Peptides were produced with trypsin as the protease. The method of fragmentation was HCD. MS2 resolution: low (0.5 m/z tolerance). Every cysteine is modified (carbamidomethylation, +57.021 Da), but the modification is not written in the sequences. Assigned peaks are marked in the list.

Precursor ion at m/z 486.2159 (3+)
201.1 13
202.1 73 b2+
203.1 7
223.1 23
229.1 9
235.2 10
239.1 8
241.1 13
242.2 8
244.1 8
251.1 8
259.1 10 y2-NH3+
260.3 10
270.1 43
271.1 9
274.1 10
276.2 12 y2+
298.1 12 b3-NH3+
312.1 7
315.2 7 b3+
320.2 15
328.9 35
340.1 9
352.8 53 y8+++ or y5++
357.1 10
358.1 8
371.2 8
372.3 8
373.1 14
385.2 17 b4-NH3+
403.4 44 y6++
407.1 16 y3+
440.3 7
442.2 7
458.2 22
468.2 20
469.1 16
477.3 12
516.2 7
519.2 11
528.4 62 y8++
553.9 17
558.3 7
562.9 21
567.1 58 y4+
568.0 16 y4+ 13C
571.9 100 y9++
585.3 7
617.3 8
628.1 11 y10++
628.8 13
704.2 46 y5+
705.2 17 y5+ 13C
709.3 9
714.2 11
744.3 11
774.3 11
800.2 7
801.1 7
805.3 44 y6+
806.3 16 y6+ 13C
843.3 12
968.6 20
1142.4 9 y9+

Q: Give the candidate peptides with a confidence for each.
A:
#1 SNISSYTHCMTR (0.99)

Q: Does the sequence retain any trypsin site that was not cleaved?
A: The peptide contains none.